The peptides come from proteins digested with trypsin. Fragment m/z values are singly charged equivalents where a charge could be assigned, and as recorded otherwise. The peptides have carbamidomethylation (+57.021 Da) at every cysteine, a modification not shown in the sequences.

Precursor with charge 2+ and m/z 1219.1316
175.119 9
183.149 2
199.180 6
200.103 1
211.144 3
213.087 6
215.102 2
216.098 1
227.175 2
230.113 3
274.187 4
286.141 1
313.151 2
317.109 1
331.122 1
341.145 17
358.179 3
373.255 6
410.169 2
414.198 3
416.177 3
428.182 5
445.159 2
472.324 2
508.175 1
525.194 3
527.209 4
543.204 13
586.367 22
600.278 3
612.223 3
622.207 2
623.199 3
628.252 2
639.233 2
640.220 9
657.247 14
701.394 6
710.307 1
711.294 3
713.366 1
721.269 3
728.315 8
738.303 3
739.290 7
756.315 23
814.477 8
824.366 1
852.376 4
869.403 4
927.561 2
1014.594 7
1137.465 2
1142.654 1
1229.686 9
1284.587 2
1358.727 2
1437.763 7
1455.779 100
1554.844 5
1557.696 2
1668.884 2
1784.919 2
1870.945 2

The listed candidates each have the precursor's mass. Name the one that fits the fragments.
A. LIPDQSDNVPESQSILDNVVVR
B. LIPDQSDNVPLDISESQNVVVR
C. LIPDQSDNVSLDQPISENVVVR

Option A. Matches among the b and y ions: 17 for A, 11 for B and 10 for C.

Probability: 0.99
Fragment annotation:
y13	1455.779
y5	586.367
internal-PDQ	341.145
internal-PDQSDN	657.247
internal-PDQSD	543.204
y1	175.119
y11	1229.686
y7	814.477
y13-H2O	1437.763
y9	1014.594
internal-PD	213.087
y3	373.255
y6	701.394
a2	199.180
y14	1554.844
y2	274.187
internal-SDNV	416.177
internal-IP	211.144
y8	927.561
y17	1870.945
y12	1358.727
b2	227.175
y4	472.324
internal-IP-CO	183.149
y15	1668.884
y10	1142.654
internal-DQS	331.122
internal-QS	216.098
internal-SDN	317.109